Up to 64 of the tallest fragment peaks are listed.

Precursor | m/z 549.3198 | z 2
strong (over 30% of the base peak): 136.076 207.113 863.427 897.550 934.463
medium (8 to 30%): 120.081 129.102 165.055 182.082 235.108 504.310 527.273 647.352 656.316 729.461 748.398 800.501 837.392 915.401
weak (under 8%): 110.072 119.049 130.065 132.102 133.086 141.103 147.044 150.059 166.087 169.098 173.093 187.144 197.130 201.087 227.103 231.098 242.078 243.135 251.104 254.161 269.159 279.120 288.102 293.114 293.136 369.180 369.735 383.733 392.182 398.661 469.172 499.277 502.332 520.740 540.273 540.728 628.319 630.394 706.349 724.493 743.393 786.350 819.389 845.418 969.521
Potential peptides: {"AEPAVQRTLL": "99%"}
Mods: none
Formula: C48H84N14O15
Mass error: +0.9 ppm
Intensity explained: 20%
Bond coverage: 6 of 9
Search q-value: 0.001
From protein: CD99 antigen (CD99, P14209)
Residues: 174-183
Assigned peaks:
y1: 132.102
a2: 173.093
b2: 201.087
b4: 369.180
y4: 502.332
y5: 630.394
y6: 729.461
y7: 800.501
y8: 897.550

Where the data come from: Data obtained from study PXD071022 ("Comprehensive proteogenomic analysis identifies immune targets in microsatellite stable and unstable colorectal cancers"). Species of origin: Homo sapiens. Conditions of this sample: material: primary tumor tissue (colon); clinical group: colorectal adenocarcinoma; extract: HLA class I peptides (W6/32 immunoprecipitation). Enzyme: none (no digestion step). The peptides were measured on Orbitrap Ascend.